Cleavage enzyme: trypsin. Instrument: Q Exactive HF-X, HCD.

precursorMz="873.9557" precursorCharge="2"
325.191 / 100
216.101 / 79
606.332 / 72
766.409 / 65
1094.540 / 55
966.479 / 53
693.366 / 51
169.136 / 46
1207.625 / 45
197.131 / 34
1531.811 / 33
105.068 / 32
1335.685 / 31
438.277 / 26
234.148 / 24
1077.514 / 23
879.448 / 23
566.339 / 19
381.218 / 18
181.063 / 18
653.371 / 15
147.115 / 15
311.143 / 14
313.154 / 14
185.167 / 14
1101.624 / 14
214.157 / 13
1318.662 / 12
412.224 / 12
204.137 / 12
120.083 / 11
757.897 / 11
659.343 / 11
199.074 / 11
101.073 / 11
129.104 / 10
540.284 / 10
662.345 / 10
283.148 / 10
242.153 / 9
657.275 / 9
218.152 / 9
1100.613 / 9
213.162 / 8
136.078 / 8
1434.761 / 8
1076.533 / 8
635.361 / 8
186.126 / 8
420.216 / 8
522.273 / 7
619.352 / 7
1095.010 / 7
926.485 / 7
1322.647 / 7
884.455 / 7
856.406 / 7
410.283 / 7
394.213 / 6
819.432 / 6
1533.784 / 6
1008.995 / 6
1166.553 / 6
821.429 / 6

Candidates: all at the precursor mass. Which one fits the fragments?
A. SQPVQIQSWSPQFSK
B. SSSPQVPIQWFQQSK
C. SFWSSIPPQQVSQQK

(A)
Matched b and y ions by option: 18 for A, 2 for B and 1 for C.

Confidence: very high, 99%
Fragment annotation:
m/z 325.191: internal QPV
m/z 216.101: b2
m/z 606.332: y5
m/z 766.409: y13++
m/z 1094.540: y9
m/z 966.479: y8
m/z 693.366: y6
m/z 169.136: internal PV-CO
m/z 1207.625: y10
m/z 197.131: internal PV
m/z 1531.811: y13
m/z 1335.685: y11
m/z 438.277: internal PVQI
m/z 234.148: y2
m/z 1077.514: y9-NH3
m/z 879.448: y7
m/z 566.339: internal PVQIQ
m/z 381.218: y3
m/z 653.371: b6
m/z 147.115: y1
m/z 313.154: b3
m/z 214.157: internal QI-CO
m/z 1318.662: y11-NH3
m/z 412.224: b4
m/z 120.083: imm. F
m/z 757.897: y13-NH3++
m/z 659.343: y11-H2O++
m/z 199.074: b2-NH3
m/z 101.073: imm. Q
m/z 129.104: y1-H2O
m/z 540.284: b5
m/z 242.153: internal QI
m/z 1434.761: y12
m/z 1076.533: y9-H2O
m/z 635.361: b6-H2O
m/z 522.273: b5-H2O
m/z 394.213: b4-H2O
m/z 821.429: y14-H2O++